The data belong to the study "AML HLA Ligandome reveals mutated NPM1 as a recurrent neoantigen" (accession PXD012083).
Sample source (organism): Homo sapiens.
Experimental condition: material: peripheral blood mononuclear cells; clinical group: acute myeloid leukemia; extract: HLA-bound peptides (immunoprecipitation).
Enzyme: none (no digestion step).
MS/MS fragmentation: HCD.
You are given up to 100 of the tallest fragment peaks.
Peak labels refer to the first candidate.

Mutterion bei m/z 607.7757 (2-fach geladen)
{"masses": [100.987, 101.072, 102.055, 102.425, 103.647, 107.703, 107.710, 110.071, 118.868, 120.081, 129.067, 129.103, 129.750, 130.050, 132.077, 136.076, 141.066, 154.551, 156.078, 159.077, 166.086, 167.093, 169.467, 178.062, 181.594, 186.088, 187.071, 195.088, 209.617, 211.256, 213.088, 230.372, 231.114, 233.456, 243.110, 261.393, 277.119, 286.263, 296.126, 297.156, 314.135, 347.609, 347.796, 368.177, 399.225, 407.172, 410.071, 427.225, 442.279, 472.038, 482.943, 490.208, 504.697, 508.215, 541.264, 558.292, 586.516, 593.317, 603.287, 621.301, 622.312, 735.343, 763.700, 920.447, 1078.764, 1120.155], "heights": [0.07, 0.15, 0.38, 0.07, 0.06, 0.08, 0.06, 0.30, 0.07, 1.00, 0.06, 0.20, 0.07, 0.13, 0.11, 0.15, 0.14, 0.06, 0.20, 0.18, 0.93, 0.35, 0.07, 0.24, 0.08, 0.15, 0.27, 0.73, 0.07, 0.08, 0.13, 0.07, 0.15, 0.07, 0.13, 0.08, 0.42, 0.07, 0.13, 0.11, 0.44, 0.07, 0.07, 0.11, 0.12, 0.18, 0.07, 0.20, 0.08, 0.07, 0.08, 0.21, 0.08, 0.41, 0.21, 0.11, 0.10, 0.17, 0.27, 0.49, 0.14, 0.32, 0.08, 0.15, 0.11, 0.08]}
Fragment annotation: [(166.086, "y1 +F"), (195.088, "b2 +GH"), (407.172, "b4 +PD"), (508.215, "b5 +T"), (621.301, "b6 +L"), (735.343, "b7 +N"), (368.177, "b7(2+)"), (277.119, "y2-18"), (490.208, "b5-18"), (603.287, "b6-18"), (167.093, "a2"), (159.077, "int GE-28"), (186.088, "int QG"), (187.071, "int GE"), (213.088, "int PD"), (243.110, "int NQ"), (296.126, "int PDT-18"), (314.135, "int PDT"), (541.264, "int PDTLN"), (101.072, "imm(Q)"), (102.055, "imm(E)"), (110.071, "imm(H)"), (120.081, "imm(F)")]
Candidate: GHPDTLNQGEF, probability 0.99
Modifications: none | Elemental formula: C52H75N15O19 | Bond coverage: 6 of 10 | Order taken from the database: G1-H2, P3-D4, Q8-E10